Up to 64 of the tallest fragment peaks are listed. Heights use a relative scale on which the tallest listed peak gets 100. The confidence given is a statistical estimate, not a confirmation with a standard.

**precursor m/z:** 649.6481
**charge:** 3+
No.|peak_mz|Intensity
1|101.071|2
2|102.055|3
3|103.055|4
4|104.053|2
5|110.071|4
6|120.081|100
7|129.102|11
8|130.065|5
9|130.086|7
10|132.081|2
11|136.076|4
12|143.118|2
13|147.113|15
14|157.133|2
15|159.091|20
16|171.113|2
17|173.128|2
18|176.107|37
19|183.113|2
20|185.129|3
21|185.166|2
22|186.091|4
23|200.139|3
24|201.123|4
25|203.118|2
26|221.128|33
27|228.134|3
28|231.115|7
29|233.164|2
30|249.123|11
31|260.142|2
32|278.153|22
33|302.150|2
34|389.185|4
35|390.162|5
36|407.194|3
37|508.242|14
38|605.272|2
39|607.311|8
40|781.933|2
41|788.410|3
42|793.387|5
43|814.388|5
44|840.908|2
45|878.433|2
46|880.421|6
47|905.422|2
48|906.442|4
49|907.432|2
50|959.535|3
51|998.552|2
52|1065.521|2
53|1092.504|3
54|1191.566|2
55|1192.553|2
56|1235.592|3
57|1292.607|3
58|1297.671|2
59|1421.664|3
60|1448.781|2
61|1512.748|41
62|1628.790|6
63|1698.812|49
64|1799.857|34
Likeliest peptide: FTADFRDLTSWVTEMK (0.99)
Precursor error: -1.0 ppm
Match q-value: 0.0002
Order not shown by the fragments: F5-T9
Interpreted peaks:
102.055	imm(E)
104.053	imm(M)
120.081	imm(F)
129.102	y1-H2O
130.086	y1-NH3
147.113	y1
159.091	imm(W)
173.128	internal VT-CO
183.113	internal VT-H2O
201.123	internal VT
221.128	a2
231.115	b2-H2O
249.123	b2
260.142	y2-H2O
278.153	y2
302.150	b3-H2O
389.185	y3-H2O
407.194	y3
508.242	y4
607.311	y5
793.387	y6
814.388	y13++
840.908	y14-H2O++
880.421	y7
1191.566	y10-H2O
1192.553	y10-NH3
1512.748	y12
1698.812	y14
1799.857	y15

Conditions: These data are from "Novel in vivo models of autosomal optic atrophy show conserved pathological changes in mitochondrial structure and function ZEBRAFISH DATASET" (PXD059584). Sample origin: Danio rerio. The study tests how loss of Opa1, the gene behind autosomal optic atrophy, affects mitochondrial proteins in vivo, using zebrafish opa1 crispant larvae. Heads of opa1 crispant and buffer-injected control larvae at about 123 hours post fertilisation were compared by label-free proteomics. Experimental condition: material: larval heads. Digestion of the proteins employed trypsin. Spectra were acquired on Q Exactive. Where isotope peaks gave a fragment's charge, it was converted to its singly charged m/z.